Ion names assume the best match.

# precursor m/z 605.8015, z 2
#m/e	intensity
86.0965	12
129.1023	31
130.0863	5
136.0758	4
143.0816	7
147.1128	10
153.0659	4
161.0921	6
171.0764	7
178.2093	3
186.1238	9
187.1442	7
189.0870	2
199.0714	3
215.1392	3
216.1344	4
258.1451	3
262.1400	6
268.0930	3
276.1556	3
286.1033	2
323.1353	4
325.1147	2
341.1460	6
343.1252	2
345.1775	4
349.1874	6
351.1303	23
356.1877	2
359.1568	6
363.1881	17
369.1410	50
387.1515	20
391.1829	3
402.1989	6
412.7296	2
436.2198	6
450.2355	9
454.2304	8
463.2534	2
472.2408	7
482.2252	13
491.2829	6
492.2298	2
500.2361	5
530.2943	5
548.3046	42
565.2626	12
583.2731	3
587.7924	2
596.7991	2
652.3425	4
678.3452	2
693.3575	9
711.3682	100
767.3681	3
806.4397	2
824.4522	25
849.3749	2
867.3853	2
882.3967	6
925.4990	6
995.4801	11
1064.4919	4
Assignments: 147.11 -> y1 +K, 262.14 -> y2 +D, 363.19 -> y3 +T, 491.28 -> y4 +K, 548.30 -> y5 +G, 711.37 -> y6 +Y, 356.19 -> y6 2+, 824.45 -> y7 +I, 412.73 -> y7 2+, 925.50 -> y8 +T, 463.25 -> y8 2+, 199.07 -> b2 +[Glu->pyro-Glu]-ES, 286.10 -> b3 +S, 387.15 -> b4 +T, 500.24 -> b5 +I, 1064.49 -> b10, 129.10 -> y1-H2O, 130.09 -> y1-NH3, 345.18 -> y3-H2O, 530.29 -> y5-H2O, 693.36 -> y6-H2O, 806.44 -> y7-H2O, 268.09 -> b3-H2O, 369.14 -> b4-H2O, 482.23 -> b5-H2O, 171.08 -> a2, 359.16 -> a4, 472.24 -> a5, 596.80 -> prec-H2O 2+, 161.09 -> int. ST-CO, 186.12 -> int. GK, 187.14 -> int. TI-CO, 189.09 -> int. ST, 215.14 -> int. TI, 349.19 -> int. YGK, 402.20 -> int. GKTD, 450.24 -> int. YGKT, 86.10 -> immonium L/I, 136.08 -> immonium Y
Peptide call: [Glu->pyro-Glu]-ESSTIYGKTDK
Reliability: 0.99
Calculated monoisotopic mass: 1209.5877 Da
Precursor mass error: +0.6 ppm

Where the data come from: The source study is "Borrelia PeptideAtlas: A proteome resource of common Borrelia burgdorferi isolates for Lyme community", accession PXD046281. Derived from Borreliella burgdorferi. The sample: run type: fraction series; strain: B31-5A4; extract: total proteome, high pH reversed-phase fractionation; fraction: fraction 6.